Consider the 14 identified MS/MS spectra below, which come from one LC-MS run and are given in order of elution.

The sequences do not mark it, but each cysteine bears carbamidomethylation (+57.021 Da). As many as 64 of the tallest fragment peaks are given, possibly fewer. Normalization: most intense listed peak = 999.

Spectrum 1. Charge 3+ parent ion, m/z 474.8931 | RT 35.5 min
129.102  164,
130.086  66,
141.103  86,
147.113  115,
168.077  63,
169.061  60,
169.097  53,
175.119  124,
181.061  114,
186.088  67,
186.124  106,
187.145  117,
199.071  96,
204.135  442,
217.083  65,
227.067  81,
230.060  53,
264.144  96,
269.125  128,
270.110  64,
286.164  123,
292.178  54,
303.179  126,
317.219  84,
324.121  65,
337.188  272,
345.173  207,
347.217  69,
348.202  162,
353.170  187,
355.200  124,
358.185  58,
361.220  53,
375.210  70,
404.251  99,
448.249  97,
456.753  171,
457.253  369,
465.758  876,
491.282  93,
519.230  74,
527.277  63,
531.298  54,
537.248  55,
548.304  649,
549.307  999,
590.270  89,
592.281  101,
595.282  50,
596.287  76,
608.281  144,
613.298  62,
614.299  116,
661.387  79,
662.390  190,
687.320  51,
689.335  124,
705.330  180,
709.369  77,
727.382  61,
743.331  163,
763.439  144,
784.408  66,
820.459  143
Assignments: y1 = 175.119; y3 = 361.220; y4 = 448.249; y5 = 549.307; b6 = 743.331
Likeliest peptide: LRNDEDMTSSVR (prob. 90%)
Error: +0.4 ppm
Share of listed intensity explained: 15%
Bonds covered: 5 of 11
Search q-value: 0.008
Protein's organism: Mycobacterium tuberculosis
Precursor neutral mass: 1421.657 Da
Order taken from the database: L1-D6, S10-V11
Apparently also in the isolation window: QGTIGSSIGK, charge 2, m/z 474.26; its peaks: y1 = 147.113; b2 = 186.088; y2 = 204.135; y3 = 317.219; y4 = 404.251; y5 = 491.282; y6 = 548.304; y7 = 661.387

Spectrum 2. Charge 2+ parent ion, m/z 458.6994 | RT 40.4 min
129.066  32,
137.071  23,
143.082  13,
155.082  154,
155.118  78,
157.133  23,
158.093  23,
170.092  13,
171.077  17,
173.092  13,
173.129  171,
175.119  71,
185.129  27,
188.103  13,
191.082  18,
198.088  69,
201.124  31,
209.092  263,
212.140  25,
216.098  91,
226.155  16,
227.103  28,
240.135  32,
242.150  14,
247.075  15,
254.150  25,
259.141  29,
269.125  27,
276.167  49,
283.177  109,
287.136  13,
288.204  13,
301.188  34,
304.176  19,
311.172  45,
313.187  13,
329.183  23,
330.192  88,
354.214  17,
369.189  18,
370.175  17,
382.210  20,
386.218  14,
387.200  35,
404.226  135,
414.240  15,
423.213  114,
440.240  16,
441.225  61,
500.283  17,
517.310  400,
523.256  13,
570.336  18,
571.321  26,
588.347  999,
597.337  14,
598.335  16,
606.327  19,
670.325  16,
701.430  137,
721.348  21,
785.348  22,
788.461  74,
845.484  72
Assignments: y2-NH3 = 201.124; b2 = 247.075; y5 = 523.256; y6-CH4SO = 606.327; y6 = 670.325; y7-CH4SO = 721.348; y7 = 785.348
Likeliest peptide: MDFAM[Oxidation]SAK (prob. 90%)
Error: +1.3 ppm
Share of listed intensity explained: 3%
Bonds covered: 3 of 7
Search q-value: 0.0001
Protein's organism: Mycobacterium tuberculosis
Precursor neutral mass: 915.384 Da
Order taken from the database: A4-K8
Apparently also in the isolation window: AGSIALQTR, charge 2, m/z 458.76; its peaks: b2 = 129.066; y1 = 175.119; b3 = 216.098; y2 = 276.167; b4 = 329.183; y3 = 404.226; y4 = 517.310; y5 = 588.347; y6 = 701.430; y7 = 788.461; y8 = 845.484

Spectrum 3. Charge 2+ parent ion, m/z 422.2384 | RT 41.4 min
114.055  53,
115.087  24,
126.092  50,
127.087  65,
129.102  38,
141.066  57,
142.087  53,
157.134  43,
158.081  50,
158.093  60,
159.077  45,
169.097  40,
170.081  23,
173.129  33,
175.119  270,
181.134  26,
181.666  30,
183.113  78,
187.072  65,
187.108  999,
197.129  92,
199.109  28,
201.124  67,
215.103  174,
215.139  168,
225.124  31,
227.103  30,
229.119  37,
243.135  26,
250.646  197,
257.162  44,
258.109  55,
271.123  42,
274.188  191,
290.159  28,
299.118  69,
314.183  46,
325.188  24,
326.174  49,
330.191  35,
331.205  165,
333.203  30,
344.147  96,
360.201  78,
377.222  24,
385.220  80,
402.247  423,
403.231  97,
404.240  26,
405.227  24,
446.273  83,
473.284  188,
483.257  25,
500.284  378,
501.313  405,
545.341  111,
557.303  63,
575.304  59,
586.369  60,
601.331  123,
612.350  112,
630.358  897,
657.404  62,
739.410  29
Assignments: y1-NH3 = 158.093; a2 = 159.077; y1 = 175.119; b2 = 187.072; b3 = 258.109; y3 = 360.201; y4 = 473.284; y5 = 586.369; y6 = 657.404
Likeliest peptide: ADALLANR (prob. 85%)
Error: +1.5 ppm
Share of listed intensity explained: 12%
Bonds covered: 5 of 7
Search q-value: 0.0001
Precursor neutral mass: 842.462 Da
Order taken from the database: A1-D2, A6-N7
Apparently also in the isolation window: DVEVAGVR, charge 2, m/z 422.73; its peaks: b2 = 215.103; y2 = 274.188; b3 = 344.147; y4 = 402.247; y5 = 501.313; y6 = 630.358

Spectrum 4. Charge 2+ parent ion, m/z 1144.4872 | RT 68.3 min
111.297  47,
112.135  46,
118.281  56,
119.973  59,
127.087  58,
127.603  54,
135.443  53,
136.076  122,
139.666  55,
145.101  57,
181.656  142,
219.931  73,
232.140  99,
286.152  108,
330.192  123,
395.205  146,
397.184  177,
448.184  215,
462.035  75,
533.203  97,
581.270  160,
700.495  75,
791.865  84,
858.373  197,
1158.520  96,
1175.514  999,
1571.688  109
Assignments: immonium Y = 136.076; y2 = 232.140; y3 = 395.205; internal PGGGQ = 397.184; b6 = 533.203; y5 = 581.270; y8 = 858.373; y11 = 1175.514; y16 = 1571.688
Likeliest peptide: [Gln->pyro-Glu]-QSGGYGPSPGGGQPGYGGYGEYGR (prob. 90%)
Error: +1.4 ppm
Share of listed intensity explained: 59%
Bonds covered: 7 of 23
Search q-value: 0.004
Protein's organism: Mycobacterium tuberculosis
Precursor neutral mass: 2286.960 Da
Order taken from the database: Q1-G6, P7-S8, P9-Q13, P14-Y16, G17-Y19, G20-E21, G23-R24

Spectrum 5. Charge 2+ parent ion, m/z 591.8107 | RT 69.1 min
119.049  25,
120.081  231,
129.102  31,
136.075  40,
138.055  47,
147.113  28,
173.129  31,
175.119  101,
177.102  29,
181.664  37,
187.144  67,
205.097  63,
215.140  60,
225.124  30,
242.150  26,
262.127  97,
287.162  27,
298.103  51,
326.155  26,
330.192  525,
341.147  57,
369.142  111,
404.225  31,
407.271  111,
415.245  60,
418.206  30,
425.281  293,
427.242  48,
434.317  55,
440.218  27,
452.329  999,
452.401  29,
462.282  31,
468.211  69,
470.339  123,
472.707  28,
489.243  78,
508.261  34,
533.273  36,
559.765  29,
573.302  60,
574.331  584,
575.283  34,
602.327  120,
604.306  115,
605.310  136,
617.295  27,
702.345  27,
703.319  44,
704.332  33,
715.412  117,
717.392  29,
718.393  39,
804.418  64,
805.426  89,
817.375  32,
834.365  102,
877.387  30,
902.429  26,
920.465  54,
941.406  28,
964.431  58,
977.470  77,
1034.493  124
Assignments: y1 = 175.119; b3 = 298.103; a4 = 341.147; b4 = 369.142; y4 = 418.206; a5 = 440.218; b5 = 468.211; y5 = 489.243; y6 = 602.327; y7 = 715.412
Likeliest peptide: [Gln->pyro-Glu]-QEGAVIIAGGER (prob. 90%)
Error: +2.4 ppm
Share of listed intensity explained: 13%
Bonds covered: 7 of 11
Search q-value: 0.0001
Protein's organism: Mycobacterium tuberculosis
Precursor neutral mass: 1181.607 Da
Order taken from the database: Q1-G3, G9-E11
Apparently also in the isolation window: FGGDSLAETQR, charge 2, m/z 590.78; its peaks: b2 = 205.097; y3 = 404.225; y4 = 533.273; y5 = 604.306; y6 = 717.392; y7 = 804.418

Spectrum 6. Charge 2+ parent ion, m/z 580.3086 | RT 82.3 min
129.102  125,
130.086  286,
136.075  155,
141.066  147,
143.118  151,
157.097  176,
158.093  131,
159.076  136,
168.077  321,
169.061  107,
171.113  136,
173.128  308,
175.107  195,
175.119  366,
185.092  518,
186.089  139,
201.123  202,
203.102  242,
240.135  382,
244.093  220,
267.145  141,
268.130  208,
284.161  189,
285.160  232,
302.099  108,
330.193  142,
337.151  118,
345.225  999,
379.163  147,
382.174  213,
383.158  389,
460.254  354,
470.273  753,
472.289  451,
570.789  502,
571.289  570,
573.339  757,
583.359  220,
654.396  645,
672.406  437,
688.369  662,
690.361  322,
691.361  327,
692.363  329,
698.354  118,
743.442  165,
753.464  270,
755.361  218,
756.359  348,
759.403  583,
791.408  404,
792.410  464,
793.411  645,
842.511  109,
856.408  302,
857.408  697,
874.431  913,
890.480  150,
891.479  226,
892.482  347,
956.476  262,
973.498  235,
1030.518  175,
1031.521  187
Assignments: immonium Y = 136.075; y1-NH3 = 158.093; y1 = 175.119; b3 = 244.093; y4 = 470.273; y5 = 583.359; y6 = 654.396; y7 = 753.464
Likeliest peptide: AGDYVAIPPTR (prob. 90%)
Error: -0.6 ppm
Share of listed intensity explained: 13%
Bonds covered: 6 of 10
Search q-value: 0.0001
Protein's organism: Mycobacterium tuberculosis
Precursor neutral mass: 1158.603 Da
Order taken from the database: A1-D3, P8-T10

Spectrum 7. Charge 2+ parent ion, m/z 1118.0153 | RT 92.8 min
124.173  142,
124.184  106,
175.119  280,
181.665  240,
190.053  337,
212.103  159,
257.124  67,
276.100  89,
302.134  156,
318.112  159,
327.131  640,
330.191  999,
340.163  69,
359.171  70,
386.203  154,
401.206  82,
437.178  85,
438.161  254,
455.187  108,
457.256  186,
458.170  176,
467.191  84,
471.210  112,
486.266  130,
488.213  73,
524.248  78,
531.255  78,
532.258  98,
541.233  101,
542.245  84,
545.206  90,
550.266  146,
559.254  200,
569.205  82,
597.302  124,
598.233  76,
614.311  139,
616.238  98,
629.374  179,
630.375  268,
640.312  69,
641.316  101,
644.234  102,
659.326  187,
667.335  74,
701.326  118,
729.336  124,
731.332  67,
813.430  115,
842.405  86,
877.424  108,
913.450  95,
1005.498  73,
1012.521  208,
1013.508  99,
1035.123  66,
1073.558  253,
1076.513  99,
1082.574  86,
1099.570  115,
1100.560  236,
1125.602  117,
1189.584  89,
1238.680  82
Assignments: b1 = 190.053; b2 = 318.112; y3-NH3 = 386.203; y4-CH4SO = 486.266; y4-H2O = 532.258; y4 = 550.266; a6 = 616.238; b6 = 644.234; y7 = 877.424; y9-CH4SO = 1012.521; y9 = 1076.513; y10-CH4SO = 1125.602; y10 = 1189.584; y11-CH4SO = 1238.680
Likeliest peptide: [Acetyl]-M[Oxidation]QPGGDMSALLAQAQQM[Oxidation]QQK (prob. 90%)
Error: +1.4 ppm
Share of listed intensity explained: 20%
Bonds covered: 7 of 19
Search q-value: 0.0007
Protein's organism: Mycobacterium tuberculosis
Precursor neutral mass: 2234.016 Da
Order taken from the database: P3-D6, M7-L10, A12-Q13, A14-Q16, M17-K20

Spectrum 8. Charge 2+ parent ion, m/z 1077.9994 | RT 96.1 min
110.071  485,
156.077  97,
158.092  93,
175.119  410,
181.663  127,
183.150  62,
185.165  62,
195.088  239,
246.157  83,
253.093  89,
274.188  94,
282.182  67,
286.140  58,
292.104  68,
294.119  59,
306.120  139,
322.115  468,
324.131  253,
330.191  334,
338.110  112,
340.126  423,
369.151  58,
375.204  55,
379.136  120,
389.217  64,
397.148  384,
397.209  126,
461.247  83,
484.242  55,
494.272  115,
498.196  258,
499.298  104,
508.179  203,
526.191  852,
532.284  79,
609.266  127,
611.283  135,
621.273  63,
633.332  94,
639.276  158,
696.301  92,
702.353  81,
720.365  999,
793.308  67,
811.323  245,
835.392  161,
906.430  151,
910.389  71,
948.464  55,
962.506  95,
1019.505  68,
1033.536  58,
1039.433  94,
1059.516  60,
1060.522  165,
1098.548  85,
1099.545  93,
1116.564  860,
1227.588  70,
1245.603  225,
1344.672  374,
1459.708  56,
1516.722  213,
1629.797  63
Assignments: immonium H = 110.071; y1-NH3 = 158.092; y1 = 175.119; internal HG = 195.088; y2 = 246.157; internal DH = 253.093; internal PLA = 282.182; internal IGD = 286.140; internal HGE-H2O = 306.120; b3-H2O = 322.115; internal HGE = 324.131; b3 = 340.126; a4 = 369.151; b4-H2O = 379.136; b4 = 397.148; internal PLAD = 397.209; y4 = 461.247; internal PLADS = 484.242; a5 = 498.196; b5-H2O = 508.179; b5 = 526.191; y5 = 532.284; a6 = 611.283; y6 = 633.332; b6 = 639.276; b7 = 696.301; y7-H2O = 702.353; y7 = 720.365; b8-H2O = 793.308; b8 = 811.323; y8 = 835.392; y9 = 906.430; b9 = 910.389; y10 = 1019.505; b10 = 1039.433; y11-H2O = 1098.548; y11-NH3 = 1099.545; y11 = 1116.564; y12-H2O = 1227.588; y12 = 1245.603; y13 = 1344.672; y14 = 1459.708; y15 = 1516.722; y16 = 1629.797
Likeliest peptide: SDHGEIGDVEPLADSTASQAR (prob. 99%)
Error: +0.8 ppm
Share of listed intensity explained: 83%
Bonds covered: 17 of 20
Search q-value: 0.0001
Protein's organism: Mycobacterium tuberculosis
Precursor neutral mass: 2153.984 Da
Order taken from the database: S1-H3, S18-Q19

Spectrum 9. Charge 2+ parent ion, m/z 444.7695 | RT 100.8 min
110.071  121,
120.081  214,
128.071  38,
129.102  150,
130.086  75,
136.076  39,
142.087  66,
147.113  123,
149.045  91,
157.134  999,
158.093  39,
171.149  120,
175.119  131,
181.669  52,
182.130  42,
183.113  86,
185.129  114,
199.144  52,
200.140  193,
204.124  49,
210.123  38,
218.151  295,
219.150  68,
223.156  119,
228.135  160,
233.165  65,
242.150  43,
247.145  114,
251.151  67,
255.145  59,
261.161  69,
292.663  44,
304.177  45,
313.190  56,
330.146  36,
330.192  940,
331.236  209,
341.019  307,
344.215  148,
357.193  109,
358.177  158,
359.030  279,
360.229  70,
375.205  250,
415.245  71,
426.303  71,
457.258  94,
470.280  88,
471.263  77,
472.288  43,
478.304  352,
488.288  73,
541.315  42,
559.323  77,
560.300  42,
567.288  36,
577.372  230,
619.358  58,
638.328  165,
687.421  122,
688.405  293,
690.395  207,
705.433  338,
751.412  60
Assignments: immonium F = 120.081; y1-NH3 = 158.093; a2 = 171.149; y1 = 175.119; b2 = 199.144; y4-NH3^2+ = 228.135; y2-NH3 = 255.145; y4 = 472.288; y5 = 619.358; y6 = 690.395
Likeliest peptide: VVAFSIPR (prob. 90%)
Error: +1.8 ppm
Share of listed intensity explained: 12%
Bonds covered: 4 of 7
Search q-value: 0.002
Protein's organism: Mycobacterium tuberculosis
Precursor neutral mass: 887.524 Da
Order taken from the database: S5-P7
Apparently also in the isolation window: AIQVFLAK, charge 2, m/z 445.28; its peaks: y1 = 147.113; b2 = 185.129; y2 = 218.151; b3 = 313.190; y3 = 331.236; y4 = 478.304; b5 = 559.323; y5 = 577.372; y6 = 705.433

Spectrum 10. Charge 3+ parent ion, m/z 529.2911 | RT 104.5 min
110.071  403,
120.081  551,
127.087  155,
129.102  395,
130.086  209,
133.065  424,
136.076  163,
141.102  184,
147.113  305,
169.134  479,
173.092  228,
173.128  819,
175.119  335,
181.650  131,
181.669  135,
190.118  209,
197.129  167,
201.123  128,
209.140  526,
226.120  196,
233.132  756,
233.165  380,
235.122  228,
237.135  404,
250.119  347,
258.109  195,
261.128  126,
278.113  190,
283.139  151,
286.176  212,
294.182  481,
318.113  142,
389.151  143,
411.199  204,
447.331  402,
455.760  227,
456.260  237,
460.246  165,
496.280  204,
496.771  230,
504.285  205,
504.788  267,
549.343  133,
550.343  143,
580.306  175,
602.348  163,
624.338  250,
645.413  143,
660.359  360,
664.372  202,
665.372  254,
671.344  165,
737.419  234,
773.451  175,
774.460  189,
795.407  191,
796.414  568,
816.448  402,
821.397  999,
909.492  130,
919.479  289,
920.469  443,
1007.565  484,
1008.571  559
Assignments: immonium F = 120.081; y1-H2O = 129.102; y1-NH3 = 130.086; y1 = 147.113; y2-NH3 = 201.123; a2 = 233.165; y6 = 660.359; b7 = 671.344; y8 = 816.448; b10-NH3 = 909.492
Likeliest peptide: LFPQGGAVGVDDLVAK (prob. 90%)
Error: +0.2 ppm
Share of listed intensity explained: 16%
Bonds covered: 4 of 15
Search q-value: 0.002
Protein's organism: Mycobacterium tuberculosis
Precursor neutral mass: 1584.851 Da
Order taken from the database: L1-A7, G9-V10, D11-A15

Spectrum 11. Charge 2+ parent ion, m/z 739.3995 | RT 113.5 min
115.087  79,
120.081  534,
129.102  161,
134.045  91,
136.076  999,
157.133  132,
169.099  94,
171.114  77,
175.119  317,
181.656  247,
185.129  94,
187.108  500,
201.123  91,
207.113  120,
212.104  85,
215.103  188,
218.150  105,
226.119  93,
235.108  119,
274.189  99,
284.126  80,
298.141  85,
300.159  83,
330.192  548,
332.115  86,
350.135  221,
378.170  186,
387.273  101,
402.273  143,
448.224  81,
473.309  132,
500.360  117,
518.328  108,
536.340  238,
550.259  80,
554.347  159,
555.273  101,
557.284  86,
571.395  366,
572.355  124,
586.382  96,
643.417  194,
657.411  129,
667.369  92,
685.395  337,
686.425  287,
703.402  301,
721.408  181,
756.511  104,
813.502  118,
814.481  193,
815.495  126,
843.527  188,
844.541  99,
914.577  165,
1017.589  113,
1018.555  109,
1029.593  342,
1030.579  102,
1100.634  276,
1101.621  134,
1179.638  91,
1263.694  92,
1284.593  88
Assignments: y1-H2O = 129.102; immonium Y = 136.076; a2 = 187.108; y2-NH3 = 201.123; b2 = 215.103; y2 = 218.150; internal YAD = 350.135; b3 = 378.170; y4 = 402.273; y5 = 473.309; y7 = 643.417; y8 = 756.511; y9 = 843.527; y10 = 914.577; y11 = 1029.593; y12 = 1100.634; y13 = 1263.694
Likeliest peptide: DVYADASLGLAALAK (prob. 99%)
Error: +1.4 ppm
Share of listed intensity explained: 36%
Bonds covered: 10 of 14
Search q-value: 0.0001
Protein's organism: Mycobacterium tuberculosis
Precursor neutral mass: 1476.784 Da
Order taken from the database: D1-V2, G9-L10, A12-L13, A14-K15

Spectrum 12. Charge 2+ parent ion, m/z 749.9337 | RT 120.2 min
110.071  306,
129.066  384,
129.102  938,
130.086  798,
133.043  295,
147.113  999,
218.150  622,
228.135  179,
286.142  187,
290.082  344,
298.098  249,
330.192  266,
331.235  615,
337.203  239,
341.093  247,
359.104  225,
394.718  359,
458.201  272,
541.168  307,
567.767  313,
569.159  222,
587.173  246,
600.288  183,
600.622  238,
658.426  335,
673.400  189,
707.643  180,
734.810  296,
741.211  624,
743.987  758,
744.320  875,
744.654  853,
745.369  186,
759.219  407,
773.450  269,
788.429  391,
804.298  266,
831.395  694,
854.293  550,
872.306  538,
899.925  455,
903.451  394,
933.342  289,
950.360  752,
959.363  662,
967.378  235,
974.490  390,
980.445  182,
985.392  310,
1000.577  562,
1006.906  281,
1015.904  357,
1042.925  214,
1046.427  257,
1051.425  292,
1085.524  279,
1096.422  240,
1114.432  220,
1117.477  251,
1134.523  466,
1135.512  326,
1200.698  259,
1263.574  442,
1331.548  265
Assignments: b3 = 228.135; y6 = 658.426; y7 = 773.450; y9 = 1000.577; y11 = 1200.698
Likeliest peptide: VAGATVNLDGLLTVR (prob. 90%)
Error: +0.9 ppm
Share of listed intensity explained: 6%
Bonds covered: 5 of 14
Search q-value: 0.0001
Protein's organism: Mycobacterium tuberculosis
Precursor neutral mass: 1497.853 Da
Order taken from the database: V1-G3, T5-V6, N7-L8, G10-R15
Apparently also in the isolation window: ECCHGDLLECADDRADLAK, charge 3, m/z 749.99; its peaks: y1 = 147.113; y2 = 218.150; b2 = 290.082; y3 = 331.235; b4 = 587.173; y6 = 673.400; b6 = 759.219; y7 = 788.429; b7 = 872.306; y8 = 903.451; y9 = 974.490; b8 = 985.392; b9 = 1114.432; y10 = 1134.523; y11 = 1263.574

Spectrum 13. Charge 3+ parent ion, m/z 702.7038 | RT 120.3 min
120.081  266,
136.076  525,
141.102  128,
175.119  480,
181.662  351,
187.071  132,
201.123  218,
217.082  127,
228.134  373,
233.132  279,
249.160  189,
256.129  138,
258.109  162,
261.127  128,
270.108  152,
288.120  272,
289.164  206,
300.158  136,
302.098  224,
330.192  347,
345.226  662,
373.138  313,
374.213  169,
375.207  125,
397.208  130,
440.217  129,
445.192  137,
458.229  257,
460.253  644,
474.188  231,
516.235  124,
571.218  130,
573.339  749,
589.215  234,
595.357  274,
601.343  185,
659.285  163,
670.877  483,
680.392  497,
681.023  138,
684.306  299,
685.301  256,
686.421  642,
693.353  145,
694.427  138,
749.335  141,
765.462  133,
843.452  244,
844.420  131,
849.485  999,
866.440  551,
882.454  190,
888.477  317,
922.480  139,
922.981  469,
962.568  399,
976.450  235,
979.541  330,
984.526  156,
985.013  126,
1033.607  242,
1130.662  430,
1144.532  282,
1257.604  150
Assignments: immonium F = 120.081; immonium Y = 136.076; y1 = 175.119; b2 = 228.134; internal SPA = 256.129; y3 = 345.226; b3 = 375.207; y4 = 460.253; y5 = 573.339; y6 = 686.421; y7 = 849.485; y8 = 962.568; b10 = 976.450; y9 = 1033.607; y10 = 1130.662; b12 = 1144.532
Likeliest peptide: VQFQSGGANSPALYLLDGLR (prob. 99%)
Error: -0.5 ppm
Share of listed intensity explained: 41%
Bonds covered: 11 of 19
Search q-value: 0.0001
Protein's organism: Mycobacterium tuberculosis
Precursor neutral mass: 2105.090 Da
Order taken from the database: V1-Q2, Q4-S10, G18-L19

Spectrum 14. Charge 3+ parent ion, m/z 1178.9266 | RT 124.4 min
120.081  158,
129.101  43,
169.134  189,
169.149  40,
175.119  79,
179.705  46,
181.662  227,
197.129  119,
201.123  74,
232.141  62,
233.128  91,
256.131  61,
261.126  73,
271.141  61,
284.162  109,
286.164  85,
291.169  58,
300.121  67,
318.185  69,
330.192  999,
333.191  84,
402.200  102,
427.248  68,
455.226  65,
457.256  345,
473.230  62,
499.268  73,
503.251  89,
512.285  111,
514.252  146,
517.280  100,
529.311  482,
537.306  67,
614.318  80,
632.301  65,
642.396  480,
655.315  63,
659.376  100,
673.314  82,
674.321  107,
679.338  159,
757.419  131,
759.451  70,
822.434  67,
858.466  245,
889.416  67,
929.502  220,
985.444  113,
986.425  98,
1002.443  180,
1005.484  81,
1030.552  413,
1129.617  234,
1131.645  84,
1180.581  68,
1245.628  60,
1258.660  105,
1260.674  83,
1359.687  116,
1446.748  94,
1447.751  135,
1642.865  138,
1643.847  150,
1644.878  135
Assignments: immonium F = 120.081; internal PV-CO = 169.134; y1 = 175.119; internal PV = 197.129; internal VT = 201.123; y2 = 232.141; b3-H2O = 256.131; internal AQA = 271.141; internal PVS = 284.162; y3 = 333.191; b4 = 402.200; b5-H2O = 455.226; b5 = 473.230; internal PYLE = 503.251; y5-NH3 = 512.285; internal PVSTE = 514.252; y5 = 529.311; y6 = 642.396; b7-H2O = 655.315; b7 = 673.314; y7 = 757.419; y8 = 858.466; y9 = 929.502; b10 = 1002.443; y10 = 1030.552; y11 = 1129.617; y12 = 1258.660; y13 = 1359.687; y14 = 1446.748; y14 isotope = 1447.751; y16 = 1642.865
Likeliest peptide: TTAQAAESQNPYLEGFLAPVSTEVTATDLPVTGR (prob. 99%)
Error: +1.5 ppm
Share of listed intensity explained: 54%
Bonds covered: 18 of 33
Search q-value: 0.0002
Protein's organism: Mycobacterium tuberculosis
Precursor neutral mass: 3533.758 Da
Order taken from the database: T1-Q4, A6-E7, S8-N10, P11-A18, P19-V20, P30-V31

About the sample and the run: The sample was prepared from Mycobacterium tuberculosis H37Rv. Proteolytic enzyme: trypsin. The spectra were recorded on Orbitrap Eclipse.